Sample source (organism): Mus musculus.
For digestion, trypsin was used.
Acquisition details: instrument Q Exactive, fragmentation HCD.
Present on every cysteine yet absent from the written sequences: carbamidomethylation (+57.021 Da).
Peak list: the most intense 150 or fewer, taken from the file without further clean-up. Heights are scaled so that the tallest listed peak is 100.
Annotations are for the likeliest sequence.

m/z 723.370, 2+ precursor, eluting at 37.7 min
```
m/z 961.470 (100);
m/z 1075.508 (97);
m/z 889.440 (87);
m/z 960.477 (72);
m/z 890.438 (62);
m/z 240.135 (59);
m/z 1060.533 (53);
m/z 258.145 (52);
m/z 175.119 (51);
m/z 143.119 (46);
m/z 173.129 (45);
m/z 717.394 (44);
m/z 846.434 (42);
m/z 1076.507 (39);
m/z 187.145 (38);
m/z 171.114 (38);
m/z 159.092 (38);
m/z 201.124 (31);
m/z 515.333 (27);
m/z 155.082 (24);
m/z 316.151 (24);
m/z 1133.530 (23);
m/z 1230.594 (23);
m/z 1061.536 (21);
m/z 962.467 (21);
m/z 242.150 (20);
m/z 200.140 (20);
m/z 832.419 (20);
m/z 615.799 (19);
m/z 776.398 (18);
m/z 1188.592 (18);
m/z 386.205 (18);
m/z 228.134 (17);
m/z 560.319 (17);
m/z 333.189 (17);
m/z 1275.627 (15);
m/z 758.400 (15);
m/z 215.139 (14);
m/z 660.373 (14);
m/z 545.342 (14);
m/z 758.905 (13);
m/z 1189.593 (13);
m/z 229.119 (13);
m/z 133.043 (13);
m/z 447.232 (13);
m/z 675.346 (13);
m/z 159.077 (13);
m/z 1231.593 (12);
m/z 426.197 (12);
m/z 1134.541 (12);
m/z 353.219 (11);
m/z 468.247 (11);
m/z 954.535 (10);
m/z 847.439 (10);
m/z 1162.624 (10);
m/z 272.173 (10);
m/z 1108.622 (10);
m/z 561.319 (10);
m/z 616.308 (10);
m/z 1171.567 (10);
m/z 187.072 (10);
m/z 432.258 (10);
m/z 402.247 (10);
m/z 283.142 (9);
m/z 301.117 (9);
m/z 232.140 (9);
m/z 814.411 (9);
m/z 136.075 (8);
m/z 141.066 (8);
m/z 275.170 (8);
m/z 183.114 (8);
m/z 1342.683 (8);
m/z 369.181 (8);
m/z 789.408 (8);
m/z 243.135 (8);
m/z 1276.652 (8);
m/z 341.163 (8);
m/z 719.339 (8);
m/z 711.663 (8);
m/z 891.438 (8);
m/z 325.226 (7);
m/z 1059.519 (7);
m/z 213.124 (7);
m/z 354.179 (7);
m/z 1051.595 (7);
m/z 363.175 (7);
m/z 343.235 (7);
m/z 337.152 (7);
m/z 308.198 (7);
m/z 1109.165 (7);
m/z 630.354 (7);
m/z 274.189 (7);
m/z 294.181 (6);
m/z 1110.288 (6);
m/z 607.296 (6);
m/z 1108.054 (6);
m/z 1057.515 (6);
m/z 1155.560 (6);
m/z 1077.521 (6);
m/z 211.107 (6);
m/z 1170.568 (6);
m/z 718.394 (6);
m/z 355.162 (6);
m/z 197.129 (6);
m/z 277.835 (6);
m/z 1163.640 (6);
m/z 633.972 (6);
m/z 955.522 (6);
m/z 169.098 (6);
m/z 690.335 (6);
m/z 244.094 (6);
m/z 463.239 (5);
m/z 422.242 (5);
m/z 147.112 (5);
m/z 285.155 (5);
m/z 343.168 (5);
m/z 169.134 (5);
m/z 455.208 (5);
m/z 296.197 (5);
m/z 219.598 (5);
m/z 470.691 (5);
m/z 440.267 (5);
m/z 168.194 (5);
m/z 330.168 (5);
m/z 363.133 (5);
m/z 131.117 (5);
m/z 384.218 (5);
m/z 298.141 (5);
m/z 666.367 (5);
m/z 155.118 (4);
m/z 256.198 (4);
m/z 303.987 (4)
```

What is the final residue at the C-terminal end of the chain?
Arginine (R)

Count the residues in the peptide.
14 residues in total.

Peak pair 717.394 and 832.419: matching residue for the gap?
A residue mass of 115.027, that of aspartate (D), matches the observed gap of 115.025.

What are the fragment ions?
1075.51: y10
889.44: y8
960.48: y9
890.44: y8 iso1
240.14: b3-H2O
258.15: b3
175.12: y1
143.12: a2
717.39: y6
1076.51: y10 iso1
171.11: b2
515.33: y4
316.15: SLD internal
832.42: y7
1188.59: y11
1275.63: y12
1189.59: y11 iso1
353.22: b4-H2O
468.25: b5-H2O
1171.57: y11-NH3
402.25: y3
814.41: y7-H2O
891.44: y8 iso2
630.35: y5
274.19: y2
1170.57: y11-H2O
718.39: y6 iso1
244.09: DAG internal
298.14: SLD-H2O internal

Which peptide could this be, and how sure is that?
GLSLDAGDSDLQVR (0.99)
Likely interfering peptide: GSIQVDGEDLVTGR (2+, m/z 723.37): y2 232.14, y3 333.19, b4 386.21, y4 432.26, y5 545.34, y6 660.37, y7 789.41, y8 846.43, y10 1060.53